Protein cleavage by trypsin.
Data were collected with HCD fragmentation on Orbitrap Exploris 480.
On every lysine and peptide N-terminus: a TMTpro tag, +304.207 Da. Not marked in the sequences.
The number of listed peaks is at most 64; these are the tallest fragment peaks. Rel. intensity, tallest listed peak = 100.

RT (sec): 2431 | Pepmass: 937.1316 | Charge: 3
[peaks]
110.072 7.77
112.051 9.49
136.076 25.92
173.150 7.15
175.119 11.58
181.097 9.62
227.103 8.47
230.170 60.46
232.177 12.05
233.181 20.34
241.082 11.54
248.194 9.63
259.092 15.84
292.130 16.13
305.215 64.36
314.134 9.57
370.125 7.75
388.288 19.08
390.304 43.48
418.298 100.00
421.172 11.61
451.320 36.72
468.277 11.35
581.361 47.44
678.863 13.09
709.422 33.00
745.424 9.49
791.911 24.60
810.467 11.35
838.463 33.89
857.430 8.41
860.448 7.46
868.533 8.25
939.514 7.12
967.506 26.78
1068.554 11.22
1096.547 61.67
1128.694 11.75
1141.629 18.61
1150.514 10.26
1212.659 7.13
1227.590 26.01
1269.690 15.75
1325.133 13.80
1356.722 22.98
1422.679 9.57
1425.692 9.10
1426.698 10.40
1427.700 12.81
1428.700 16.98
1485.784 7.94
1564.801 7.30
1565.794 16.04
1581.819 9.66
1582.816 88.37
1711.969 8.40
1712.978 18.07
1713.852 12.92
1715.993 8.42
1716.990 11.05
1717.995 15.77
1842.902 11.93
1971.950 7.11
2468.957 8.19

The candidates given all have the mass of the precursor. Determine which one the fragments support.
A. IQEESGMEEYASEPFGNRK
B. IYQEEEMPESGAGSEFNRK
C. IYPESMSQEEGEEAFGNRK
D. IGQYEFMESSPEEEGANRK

B = IYQEEEMPESGAGSEFNRK. The b and y ion matches total 2 for A, 20 for B, 3 for C and 2 for D.

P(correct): 99%
Assigned peaks: 418.298 -> b1, 1582.816 -> y12, 305.215 -> cleaved tag, 1096.547 -> b6, 581.361 -> b2, 390.304 -> a1, 451.320 -> y1, 838.463 -> b4, 709.422 -> b3, 967.506 -> b5, 1227.590 -> b7, 136.076 -> immonium Y, 791.911 -> y12++, 1356.722 -> y10, 1141.629 -> y7, 292.130 -> internal YQ, 1565.794 -> y12-NH3, 259.092 -> internal EE, 1269.690 -> y9, 678.863 -> y10++, 1713.852 -> y13, 1842.902 -> y14, 421.172 -> internal YQE, 241.082 -> internal EE-H2O, 810.467 -> a4, 1068.554 -> a6, 314.134 -> internal PES, 227.103 -> internal PE, 857.430 -> y13++, 868.533 -> y4, 1564.801 -> y12-H2O, 1212.659 -> y8, 939.514 -> a5, 1971.950 -> y15